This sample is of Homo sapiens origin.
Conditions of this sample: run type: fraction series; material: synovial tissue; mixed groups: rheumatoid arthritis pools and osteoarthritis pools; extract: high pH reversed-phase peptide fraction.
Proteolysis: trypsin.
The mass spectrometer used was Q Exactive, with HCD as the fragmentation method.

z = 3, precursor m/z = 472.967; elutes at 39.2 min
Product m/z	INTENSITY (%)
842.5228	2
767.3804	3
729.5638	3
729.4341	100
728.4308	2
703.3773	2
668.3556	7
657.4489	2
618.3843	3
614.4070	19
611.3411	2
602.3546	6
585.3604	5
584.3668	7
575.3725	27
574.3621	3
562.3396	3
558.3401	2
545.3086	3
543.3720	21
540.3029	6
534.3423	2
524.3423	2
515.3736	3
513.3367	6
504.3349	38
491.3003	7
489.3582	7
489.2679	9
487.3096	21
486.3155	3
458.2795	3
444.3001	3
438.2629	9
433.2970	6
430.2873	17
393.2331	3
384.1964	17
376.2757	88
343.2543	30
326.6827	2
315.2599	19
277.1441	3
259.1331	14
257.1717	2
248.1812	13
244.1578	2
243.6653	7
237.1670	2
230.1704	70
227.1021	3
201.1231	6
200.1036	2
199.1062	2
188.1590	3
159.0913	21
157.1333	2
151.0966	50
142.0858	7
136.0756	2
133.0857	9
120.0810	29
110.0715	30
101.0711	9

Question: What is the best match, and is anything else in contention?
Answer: (tmt)-ISLADIAQK(tmt) (99%)

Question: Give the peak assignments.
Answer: 729.4341 b5 | 376.2757 y1 | 230.1704 whole tag | 504.3349 y2 | 343.2543 b1 | 575.3725 y3 | 487.3096 y2-NH3 | 543.3720 b3 | 315.2599 a1 | 614.4070 b4 | 430.2873 b2 | 101.0711 immonium Q | 201.1231 internal-SL | 515.3736 a3 | 200.1036 internal-AQ | 842.5228 b6 | 244.1578 y2-NH3 2+ | 558.3401 y3-NH3

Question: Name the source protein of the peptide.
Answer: 26S proteasome non-ATPase regulatory subunit 3 (PSMD3, O43242), residues 417 to 425.

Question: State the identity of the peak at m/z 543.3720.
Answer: The peak at m/z 543.3720 is assigned to b3, which represents the first 3 residues (ISL), charge 1+.

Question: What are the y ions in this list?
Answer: y1, y2 and y3.